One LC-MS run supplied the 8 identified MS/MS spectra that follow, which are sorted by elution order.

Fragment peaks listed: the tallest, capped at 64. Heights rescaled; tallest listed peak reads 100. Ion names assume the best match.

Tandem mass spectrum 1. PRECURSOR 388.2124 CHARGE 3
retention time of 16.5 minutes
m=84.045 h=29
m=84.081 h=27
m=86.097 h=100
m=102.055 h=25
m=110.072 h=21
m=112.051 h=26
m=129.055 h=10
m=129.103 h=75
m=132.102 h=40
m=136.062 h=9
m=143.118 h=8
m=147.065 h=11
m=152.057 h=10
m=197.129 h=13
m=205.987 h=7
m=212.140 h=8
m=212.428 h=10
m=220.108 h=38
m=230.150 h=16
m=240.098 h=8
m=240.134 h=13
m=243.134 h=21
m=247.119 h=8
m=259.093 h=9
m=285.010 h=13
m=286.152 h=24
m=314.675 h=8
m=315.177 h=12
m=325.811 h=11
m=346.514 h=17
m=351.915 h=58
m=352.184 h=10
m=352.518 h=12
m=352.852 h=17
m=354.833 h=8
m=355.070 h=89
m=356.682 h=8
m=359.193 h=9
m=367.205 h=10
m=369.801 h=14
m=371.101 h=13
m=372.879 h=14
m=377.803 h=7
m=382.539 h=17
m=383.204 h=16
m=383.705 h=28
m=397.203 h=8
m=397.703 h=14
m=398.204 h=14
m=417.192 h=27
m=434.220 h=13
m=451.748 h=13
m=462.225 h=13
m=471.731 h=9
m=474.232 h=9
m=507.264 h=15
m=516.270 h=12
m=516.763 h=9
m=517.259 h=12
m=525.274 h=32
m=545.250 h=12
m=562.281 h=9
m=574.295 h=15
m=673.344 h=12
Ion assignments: y1 at 132.102 | b2 at 286.152 | b3 at 417.192 | b4 at 545.250 | b5 at 673.344 | b7++ at 451.748 | b8++ at 516.270 | y2-H2O at 243.134 | b8-H2O++ at 507.264 | a4 at 517.259 | parent-NH3+++ at 382.539 | int. TKE at 359.193 | immonium E-H2O at 84.045 | immonium K-NH3 at 84.081 | immonium L/I at 86.097 | immonium E at 102.055
Possible peptides:
1) REMQKTKEL - 0.99
Elemental formula: C48H87N15O16S | Order not shown by the fragments: R1-E2, T6-K7

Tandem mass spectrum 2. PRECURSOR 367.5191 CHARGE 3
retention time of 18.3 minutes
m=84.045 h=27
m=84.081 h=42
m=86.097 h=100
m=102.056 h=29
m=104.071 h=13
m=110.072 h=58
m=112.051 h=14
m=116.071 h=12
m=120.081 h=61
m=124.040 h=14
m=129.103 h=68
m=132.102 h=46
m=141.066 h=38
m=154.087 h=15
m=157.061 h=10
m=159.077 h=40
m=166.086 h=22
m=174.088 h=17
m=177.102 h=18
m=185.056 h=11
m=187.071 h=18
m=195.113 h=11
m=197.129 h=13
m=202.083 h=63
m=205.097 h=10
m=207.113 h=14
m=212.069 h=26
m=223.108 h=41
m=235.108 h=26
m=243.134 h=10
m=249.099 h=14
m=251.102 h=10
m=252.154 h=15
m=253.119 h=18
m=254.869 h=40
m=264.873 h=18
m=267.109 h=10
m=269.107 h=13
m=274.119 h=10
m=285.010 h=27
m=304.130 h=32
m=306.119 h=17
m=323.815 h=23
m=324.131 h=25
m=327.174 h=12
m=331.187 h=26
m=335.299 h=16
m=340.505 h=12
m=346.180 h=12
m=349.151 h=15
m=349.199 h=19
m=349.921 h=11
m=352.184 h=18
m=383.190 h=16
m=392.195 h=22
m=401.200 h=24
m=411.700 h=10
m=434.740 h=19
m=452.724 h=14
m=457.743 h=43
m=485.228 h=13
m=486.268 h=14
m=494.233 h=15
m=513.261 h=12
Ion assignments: y1 at 132.102 | y7++ at 457.743 | b2 at 187.071 | b3 at 324.131 | b8++ at 485.228 | y2-H2O at 243.134 | y8-H2O++ at 513.261 | b3-H2O at 306.119 | b7-H2O++ at 411.700 | a2 at 159.077 | immonium E-H2O at 84.045 | immonium K-NH3 at 84.081 | immonium L/I at 86.097 | immonium E at 102.056 | immonium H at 110.072
Possible peptides:
1) GEHMKKEEL - 0.90
Elemental formula: C46H77N13O16S | Order not shown by the fragments: G1-E2, M4-E8

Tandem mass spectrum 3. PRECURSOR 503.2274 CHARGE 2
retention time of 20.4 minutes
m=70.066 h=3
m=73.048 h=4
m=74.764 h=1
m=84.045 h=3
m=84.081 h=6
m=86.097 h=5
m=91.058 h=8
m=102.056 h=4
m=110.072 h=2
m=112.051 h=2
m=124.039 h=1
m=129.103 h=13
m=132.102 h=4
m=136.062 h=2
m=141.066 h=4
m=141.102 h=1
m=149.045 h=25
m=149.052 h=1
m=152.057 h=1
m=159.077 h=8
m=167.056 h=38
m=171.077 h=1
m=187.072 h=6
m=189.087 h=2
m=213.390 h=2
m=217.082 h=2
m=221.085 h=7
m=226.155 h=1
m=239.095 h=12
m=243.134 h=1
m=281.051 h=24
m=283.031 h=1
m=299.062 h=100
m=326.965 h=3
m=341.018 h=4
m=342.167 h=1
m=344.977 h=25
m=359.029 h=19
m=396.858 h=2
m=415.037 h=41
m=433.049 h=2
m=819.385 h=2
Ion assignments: y1 at 132.102 | y7 at 819.385 | b2 at 187.072 | y2-H2O at 243.134 | a2 at 159.077 | immonium E-H2O at 84.045 | immonium K-NH3 at 84.081 | immonium L/I at 86.097 | immonium E at 102.056
Possible peptides:
1) GEDSKNNEL - 0.85
2) other - 0.15
Elemental formula: C39H64N12O19 | Order not shown by the fragments: G1-E2, D3-E8

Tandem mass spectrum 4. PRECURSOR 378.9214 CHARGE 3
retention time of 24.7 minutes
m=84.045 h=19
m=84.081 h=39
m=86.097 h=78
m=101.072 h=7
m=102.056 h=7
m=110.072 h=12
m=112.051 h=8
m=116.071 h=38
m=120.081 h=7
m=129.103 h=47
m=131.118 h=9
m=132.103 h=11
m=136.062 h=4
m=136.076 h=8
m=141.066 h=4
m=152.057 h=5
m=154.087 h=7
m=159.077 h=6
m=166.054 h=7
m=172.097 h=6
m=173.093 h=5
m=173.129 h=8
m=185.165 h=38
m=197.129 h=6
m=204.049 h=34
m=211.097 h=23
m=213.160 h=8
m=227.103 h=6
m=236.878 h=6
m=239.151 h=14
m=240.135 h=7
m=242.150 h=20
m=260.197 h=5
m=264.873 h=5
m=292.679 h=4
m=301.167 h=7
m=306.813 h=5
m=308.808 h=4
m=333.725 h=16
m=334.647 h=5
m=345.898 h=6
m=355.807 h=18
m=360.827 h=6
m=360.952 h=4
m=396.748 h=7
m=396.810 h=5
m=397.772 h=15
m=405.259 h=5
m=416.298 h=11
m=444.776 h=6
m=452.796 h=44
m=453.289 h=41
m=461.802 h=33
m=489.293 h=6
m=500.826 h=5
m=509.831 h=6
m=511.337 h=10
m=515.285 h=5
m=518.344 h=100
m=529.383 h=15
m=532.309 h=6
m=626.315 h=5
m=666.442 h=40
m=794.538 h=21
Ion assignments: y1 at 132.103 | y2 at 260.197 | y3 at 416.298 | y4 at 529.383 | y5 at 666.442 | y5++ at 333.725 | y6 at 794.538 | y6++ at 397.772 | y7++ at 461.802 | y8++ at 518.344 | y8+++ at 345.898 | b2 at 213.160 | y7-NH3++ at 453.289 | y8-NH3++ at 509.831 | a2 at 185.165 | int. LQ at 242.150 | immonium Q-NH3 at 84.045 | immonium K-NH3 at 84.081 | immonium L/I at 86.097 | immonium Q at 101.072 | immonium H at 110.072
Possible peptides:
1) VLQKHLRKL - 0.99
Elemental formula: C52H95N17O11 | Order not shown by the fragments: none

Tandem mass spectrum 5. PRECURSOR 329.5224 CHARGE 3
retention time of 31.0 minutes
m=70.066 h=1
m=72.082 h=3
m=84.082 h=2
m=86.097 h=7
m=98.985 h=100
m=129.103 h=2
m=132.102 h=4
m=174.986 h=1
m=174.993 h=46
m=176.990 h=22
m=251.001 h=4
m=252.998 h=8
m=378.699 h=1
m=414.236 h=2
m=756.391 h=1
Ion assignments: y1 at 132.102 | b7 at 756.391 | b7++ at 378.699 | immonium P at 70.066 | immonium V at 72.082 | immonium K-NH3 at 84.082 | immonium L/I at 86.097
Possible peptides:
1) KEKPGSEVL - 0.90
Elemental formula: C43H75N11O15 | Order not shown by the fragments: K1-E7

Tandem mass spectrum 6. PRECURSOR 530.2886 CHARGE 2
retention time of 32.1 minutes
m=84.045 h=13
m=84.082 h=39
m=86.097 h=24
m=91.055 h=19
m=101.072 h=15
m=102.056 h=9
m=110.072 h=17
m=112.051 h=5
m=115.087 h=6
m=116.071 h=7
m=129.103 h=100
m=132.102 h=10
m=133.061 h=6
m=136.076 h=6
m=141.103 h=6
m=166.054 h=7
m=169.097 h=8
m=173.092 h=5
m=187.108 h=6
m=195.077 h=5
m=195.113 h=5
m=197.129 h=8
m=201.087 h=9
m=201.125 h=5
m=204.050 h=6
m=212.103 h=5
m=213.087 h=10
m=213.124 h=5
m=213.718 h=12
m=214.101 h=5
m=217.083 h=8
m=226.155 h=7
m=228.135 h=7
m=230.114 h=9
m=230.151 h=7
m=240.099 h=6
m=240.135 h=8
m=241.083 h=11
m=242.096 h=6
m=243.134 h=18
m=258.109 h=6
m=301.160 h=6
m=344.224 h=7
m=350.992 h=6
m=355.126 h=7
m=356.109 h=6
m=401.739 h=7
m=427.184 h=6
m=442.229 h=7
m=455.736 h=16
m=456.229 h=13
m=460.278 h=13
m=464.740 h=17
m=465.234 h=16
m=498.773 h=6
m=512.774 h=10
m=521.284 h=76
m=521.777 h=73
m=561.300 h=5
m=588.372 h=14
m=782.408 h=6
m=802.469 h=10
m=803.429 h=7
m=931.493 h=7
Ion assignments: y1 at 132.102 | y4 at 460.278 | y5 at 588.372 | y6++ at 344.224 | y7 at 802.469 | y7++ at 401.739 | b2 at 258.109 | b8++ at 464.740 | y2-H2O at 243.134 | b2-H2O at 240.099 | b2-NH3 at 241.083 | b3-H2O at 355.126 | b3-NH3 at 356.109 | b7-NH3 at 782.408 | b8-H2O++ at 455.736 | b8-NH3++ at 456.229 | a1 at 101.072 | a2 at 230.114 | parent-H2O++ at 521.284 | parent-NH3++ at 521.777 | int. AE-CO at 173.092 | int. AE at 201.087 | immonium E-H2O at 84.045 | immonium K-NH3 at 84.082 | immonium L/I at 86.097 | immonium E at 102.056
Possible peptides:
1) QEDVKKAEL - 0.99
Elemental formula: C45H78N12O17 | Order not shown by the fragments: Q1-E2, K6-E8

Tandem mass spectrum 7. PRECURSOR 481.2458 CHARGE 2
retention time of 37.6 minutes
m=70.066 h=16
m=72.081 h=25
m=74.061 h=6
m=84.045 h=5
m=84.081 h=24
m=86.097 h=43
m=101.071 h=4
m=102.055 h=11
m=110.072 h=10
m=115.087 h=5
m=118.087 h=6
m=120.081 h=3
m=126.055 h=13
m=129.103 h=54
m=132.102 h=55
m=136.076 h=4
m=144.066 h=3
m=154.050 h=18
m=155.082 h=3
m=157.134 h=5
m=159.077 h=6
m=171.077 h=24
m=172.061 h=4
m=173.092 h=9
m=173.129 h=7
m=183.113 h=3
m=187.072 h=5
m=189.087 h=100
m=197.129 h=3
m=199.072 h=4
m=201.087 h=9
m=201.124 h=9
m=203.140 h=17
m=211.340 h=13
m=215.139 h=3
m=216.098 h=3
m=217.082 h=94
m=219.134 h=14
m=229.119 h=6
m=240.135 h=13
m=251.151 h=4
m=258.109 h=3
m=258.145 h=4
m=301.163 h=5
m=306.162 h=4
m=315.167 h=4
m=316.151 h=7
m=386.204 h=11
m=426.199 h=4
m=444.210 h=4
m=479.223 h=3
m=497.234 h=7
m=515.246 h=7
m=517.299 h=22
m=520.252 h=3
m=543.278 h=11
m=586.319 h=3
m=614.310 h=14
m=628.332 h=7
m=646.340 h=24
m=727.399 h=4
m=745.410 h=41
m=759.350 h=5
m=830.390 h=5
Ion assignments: y1 at 132.102 | y2 at 203.140 | y5 at 517.299 | y6 at 646.340 | y7 at 745.410 | b2 at 217.082 | b3 at 316.151 | b7 at 759.350 | b8 at 830.390 | y6-H2O at 628.332 | y7-H2O at 727.399 | b2-H2O at 199.072 | a2 at 189.087 | int. GE-CO at 159.077 | int. EA-CO at 173.092 | int. GE at 187.072 | int. EA at 201.087 | int. EV-CO at 201.124 | int. EV at 229.119 | int. EK-H2O at 240.135 | int. GEA at 258.109 | int. EK at 258.145 | int. EKG at 315.167 | int. KGEA at 386.204 | int. EKGE at 444.210 | immonium V at 72.081 | immonium E-H2O at 84.045 | immonium K-NH3 at 84.081 | immonium L/I at 86.097 | immonium E at 102.055
Possible peptides:
1) SEVEKGEAL - 0.99
Elemental formula: C40H68N10O17 | Order not shown by the fragments: S1-E2, K5-E7

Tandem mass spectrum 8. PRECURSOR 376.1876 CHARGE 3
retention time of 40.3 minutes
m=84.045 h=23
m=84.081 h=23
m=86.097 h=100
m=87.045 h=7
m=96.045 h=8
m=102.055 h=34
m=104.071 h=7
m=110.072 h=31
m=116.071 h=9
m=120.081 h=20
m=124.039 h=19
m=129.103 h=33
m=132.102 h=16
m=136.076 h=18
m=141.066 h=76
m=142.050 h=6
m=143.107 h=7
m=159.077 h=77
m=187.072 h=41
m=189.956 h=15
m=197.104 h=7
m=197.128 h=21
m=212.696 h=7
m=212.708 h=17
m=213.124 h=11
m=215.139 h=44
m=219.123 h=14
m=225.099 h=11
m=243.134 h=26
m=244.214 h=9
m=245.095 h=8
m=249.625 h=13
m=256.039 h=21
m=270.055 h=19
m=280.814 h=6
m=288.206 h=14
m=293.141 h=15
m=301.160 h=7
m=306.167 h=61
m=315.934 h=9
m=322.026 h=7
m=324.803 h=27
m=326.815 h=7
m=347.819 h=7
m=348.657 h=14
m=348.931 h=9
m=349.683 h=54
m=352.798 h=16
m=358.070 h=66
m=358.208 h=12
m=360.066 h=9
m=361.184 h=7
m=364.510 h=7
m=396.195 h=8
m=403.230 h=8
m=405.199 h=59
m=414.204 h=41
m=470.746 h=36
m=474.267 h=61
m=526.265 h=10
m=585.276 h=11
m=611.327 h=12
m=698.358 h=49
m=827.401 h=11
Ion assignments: y1 at 132.102 | y2 at 288.206 | y3 at 403.230 | y4 at 474.267 | y5 at 611.327 | y5++ at 306.167 | y6 at 698.358 | y6++ at 349.683 | y7 at 827.401 | y7++ at 414.204 | y8++ at 470.746 | b2 at 187.072 | y7-H2O++ at 405.199 | y9-H2O++ at 526.265 | a2 at 159.077 | int. SH-CO at 197.104 | int. EL-CO at 215.139 | int. SH at 225.099 | int. EL at 243.134 | immonium E-H2O at 84.045 | immonium L/I at 86.097 | immonium E at 102.055 | immonium H at 110.072
Possible peptides:
1) GELESHADRL - 0.99
Elemental formula: C46H75N15O18 | Order not shown by the fragments: G1-E2

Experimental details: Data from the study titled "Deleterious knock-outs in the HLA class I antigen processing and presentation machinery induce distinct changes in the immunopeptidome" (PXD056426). This sample is of Homo sapiens origin. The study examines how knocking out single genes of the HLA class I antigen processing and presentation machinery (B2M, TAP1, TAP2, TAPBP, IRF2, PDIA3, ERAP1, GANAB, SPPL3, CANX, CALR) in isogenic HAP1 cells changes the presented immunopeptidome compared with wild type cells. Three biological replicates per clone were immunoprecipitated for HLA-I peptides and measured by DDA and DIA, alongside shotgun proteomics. The analysis was done without digesting the sample with a protease. Acquisition details: instrument Q Exactive HF, fragmentation HCD.